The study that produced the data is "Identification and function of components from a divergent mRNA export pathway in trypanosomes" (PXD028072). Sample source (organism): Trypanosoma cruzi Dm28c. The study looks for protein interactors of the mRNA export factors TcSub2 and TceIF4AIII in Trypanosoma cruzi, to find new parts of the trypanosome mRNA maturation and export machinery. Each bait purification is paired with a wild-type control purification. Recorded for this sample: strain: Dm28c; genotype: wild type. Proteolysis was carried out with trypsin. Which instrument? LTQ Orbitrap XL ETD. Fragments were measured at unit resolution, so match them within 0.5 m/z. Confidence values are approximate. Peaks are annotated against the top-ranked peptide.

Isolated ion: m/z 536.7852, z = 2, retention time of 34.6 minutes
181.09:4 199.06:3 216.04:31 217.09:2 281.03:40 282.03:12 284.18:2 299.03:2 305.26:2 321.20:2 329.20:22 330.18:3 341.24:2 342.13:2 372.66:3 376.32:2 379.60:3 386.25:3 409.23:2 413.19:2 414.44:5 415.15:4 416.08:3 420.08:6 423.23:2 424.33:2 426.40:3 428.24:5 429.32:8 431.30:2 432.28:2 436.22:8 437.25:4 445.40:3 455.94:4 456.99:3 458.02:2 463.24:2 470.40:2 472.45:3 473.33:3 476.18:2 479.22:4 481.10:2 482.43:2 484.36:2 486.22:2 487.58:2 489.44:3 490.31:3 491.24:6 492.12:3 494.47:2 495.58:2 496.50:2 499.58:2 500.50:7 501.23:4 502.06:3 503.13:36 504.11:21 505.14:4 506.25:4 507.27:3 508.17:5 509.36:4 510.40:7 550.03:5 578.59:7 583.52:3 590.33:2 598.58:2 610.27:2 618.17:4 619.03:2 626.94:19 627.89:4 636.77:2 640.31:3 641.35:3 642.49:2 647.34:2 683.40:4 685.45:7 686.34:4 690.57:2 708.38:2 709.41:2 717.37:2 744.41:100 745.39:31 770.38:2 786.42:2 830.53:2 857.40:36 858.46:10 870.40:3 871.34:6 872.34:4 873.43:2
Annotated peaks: {"420.08": "y_4", "647.34": "y_6", "744.41": "y_7", "857.40": "y_8", "216.04": "b_2", "329.20": "b_3", "199.06": "b_2-NH3", "745.39": "y_7+i", "858.46": "y_8+i"}
Possible identities:
1) SQLPLNDASK: 95%
Formula: C45H77N13O17; Monoisotopic mass: 1071.5560 Da; Error: -0.2 ppm; Matched intensity: 38%; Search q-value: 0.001; Measured neutral mass: 1071.556 Da